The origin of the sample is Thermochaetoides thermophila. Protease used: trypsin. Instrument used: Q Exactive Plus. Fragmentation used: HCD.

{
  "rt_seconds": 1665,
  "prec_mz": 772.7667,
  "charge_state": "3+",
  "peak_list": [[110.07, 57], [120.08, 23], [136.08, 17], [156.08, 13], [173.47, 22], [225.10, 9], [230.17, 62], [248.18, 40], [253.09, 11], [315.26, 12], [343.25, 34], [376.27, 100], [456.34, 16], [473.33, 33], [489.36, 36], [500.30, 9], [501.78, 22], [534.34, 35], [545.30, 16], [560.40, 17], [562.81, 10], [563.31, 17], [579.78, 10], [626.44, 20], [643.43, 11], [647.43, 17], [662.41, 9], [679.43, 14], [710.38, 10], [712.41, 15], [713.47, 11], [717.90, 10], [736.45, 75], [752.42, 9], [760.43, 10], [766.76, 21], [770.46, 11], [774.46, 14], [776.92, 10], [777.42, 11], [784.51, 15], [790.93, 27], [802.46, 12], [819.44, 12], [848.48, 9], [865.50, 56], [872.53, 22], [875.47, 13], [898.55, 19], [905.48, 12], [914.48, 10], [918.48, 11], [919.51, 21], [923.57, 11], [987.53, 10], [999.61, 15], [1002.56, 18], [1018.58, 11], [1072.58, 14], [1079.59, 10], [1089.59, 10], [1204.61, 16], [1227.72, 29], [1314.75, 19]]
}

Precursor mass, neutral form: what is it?
2315.278 Da, found by subtracting 1.00728 from the m/z and multiplying the difference by 3.

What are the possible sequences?
(+229.16)-LIGLSANTLDSHEGW(+3.99)IK(+229.16) - probable

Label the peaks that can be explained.
Imm-H 110.07 | internal-SH 225.10 | tag ion 230.17 | a1 315.26 | b1 343.25 | y1 376.27 | b2 456.34 | y2 489.36 | y6^2 501.78 | y7^2 545.30 | b4 626.44 | y3-17 662.41 | y3 679.43 | b5 713.47 | y4 736.45 | precursor-18^3 766.76 | b6 784.51 | b13^2 790.93 | b14^2 819.44 | y5-17 848.48 | y5 865.50 | b7 898.55 | b15^2 914.48 | y16^2 987.53 | b8 999.61 | y6 1002.56 | y7 1089.59 | y8 1204.61 | b10 1227.72 | b11 1314.75

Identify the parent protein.
Putative mitochondrial peroxiredoxin prx1 protein (CTHT_0047710, G0SAT5, Chaetomium thermophilum), residues 73 to 89.

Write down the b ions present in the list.
b1, b2, b4, b5, b6, b7, b8, b10, b11, b13, b14 and b15.